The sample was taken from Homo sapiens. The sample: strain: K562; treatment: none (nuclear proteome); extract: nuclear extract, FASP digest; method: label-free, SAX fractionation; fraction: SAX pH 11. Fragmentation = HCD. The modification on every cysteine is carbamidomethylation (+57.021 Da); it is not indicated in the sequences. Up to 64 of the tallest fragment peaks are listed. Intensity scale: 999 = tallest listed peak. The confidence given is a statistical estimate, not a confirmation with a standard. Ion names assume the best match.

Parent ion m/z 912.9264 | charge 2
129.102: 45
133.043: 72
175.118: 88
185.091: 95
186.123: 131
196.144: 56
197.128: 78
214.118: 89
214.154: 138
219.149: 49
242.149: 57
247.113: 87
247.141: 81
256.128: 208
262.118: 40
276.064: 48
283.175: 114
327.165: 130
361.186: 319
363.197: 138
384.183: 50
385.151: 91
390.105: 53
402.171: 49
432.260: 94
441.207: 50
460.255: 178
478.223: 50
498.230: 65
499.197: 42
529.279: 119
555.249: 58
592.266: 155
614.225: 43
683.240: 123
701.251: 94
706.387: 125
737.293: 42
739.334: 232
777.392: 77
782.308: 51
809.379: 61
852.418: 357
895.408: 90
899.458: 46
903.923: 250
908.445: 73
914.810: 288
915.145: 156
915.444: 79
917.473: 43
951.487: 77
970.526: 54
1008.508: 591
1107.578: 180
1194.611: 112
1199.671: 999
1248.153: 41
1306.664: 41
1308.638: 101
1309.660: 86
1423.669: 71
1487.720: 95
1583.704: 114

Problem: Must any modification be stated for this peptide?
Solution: Negative.

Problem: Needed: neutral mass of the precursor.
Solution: Computed: 1823.838 Da. Method: (m/z − 1.00728) × 2.

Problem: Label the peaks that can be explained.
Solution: 175.12 -> y1 | 363.20 -> y3 | 478.22 -> y4 | 592.27 -> y5 | 739.33 -> y6 | 852.42 -> y7 | 951.49 -> y8 | 1008.51 -> y9 | 1107.58 -> y10 | 1194.61 -> y11 | 1308.64 -> y12 | 1423.67 -> y13 | 1583.70 -> y14 | 242.15 -> b2 | 385.15 -> b3-17 | 499.20 -> b4-18 | 614.23 -> b5-17 | 701.25 -> b6-17 | 214.15 -> a2 | 903.92 -> parent-18^2 | 390.11 -> internal CDN | 133.04 -> immonium C(cam)

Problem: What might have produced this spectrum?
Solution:
1. QLCDNSVGVLFNDSTR, confident

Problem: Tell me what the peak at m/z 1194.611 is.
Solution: The ion y11 accounts for m/z 1194.611: the last 11 residues (SVGVLFNDSTR), charge 1+.

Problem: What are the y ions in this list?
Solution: y1, y3, y4, y5, y6, y7, y8, y9, y10, y11, y12, y13 and y14.

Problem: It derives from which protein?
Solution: Serine/threonine-protein kinase PLK1 (PLK1, P53350), residues 426 to 441.

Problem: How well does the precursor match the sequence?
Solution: Calculated m/z 912.9309 implies an error of -4.9 ppm.